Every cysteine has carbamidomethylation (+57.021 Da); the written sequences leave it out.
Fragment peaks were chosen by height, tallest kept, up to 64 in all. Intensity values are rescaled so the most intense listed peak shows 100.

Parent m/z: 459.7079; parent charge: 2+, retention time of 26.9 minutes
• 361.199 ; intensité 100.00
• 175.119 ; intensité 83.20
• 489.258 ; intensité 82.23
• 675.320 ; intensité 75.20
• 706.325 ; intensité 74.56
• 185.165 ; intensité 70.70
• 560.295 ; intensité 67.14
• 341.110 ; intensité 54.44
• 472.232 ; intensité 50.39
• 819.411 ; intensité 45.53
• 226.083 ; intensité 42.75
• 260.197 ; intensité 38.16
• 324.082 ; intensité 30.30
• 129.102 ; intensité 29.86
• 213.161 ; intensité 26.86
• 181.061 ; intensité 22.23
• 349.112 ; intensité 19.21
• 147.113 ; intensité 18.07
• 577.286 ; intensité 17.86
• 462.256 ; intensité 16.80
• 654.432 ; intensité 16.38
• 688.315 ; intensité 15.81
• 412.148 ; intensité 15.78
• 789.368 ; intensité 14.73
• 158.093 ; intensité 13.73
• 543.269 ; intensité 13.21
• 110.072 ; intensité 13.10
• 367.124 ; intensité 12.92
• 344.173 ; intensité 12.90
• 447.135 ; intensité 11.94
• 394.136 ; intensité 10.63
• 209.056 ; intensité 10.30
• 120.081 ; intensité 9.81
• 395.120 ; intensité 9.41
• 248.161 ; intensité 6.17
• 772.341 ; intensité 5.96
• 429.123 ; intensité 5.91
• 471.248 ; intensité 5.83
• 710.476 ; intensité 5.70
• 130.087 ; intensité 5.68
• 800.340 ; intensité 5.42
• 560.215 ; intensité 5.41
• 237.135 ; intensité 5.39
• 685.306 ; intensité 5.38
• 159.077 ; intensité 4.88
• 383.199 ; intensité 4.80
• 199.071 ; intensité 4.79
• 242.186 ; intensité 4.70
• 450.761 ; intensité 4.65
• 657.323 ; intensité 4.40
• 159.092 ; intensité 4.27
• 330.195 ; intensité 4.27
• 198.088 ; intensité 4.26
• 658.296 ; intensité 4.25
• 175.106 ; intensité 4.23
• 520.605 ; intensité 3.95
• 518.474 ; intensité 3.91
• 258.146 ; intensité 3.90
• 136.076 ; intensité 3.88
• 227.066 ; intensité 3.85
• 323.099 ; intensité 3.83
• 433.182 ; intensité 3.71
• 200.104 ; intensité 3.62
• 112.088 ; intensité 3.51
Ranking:
1. ENDAQWR [99%]
Modifications: none; Formula: C38H55N13O14; Calculated monoisotopic mass: 917.3991 Da; Mass error: +2.3 ppm; Explained intensity: 51%; Bond coverage: 6 of 6; Protein: Protein FAM187B (FAM187B, Q17R55); Position in protein: 311-317; Taxon: Homo sapiens; Order not shown by the fragments: none
Fragment matches:
- imm R-NH3, 112.088
- y1-NH3, 158.093
- imm W, 159.092
- y1, 175.119
- int AQ, 200.104
- b2-H2O, 226.083
- b2-NH3, 227.066
- b3-H2O, 341.110
- y2-NH3, 344.173
- y2, 361.199
- b4-H2O, 412.148
- y3-H2O, 471.248
- y3-NH3, 472.232
- y3, 489.258
- y4-NH3, 543.269
- y4, 560.295
- y5-NH3, 658.296
- y5, 675.320
- y6-NH3, 772.341
- y6, 789.368

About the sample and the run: Sampled organism(s): Homo sapiens. The protein sample was treated with trypsin for digestion. Fragmentation was carried out by HCD.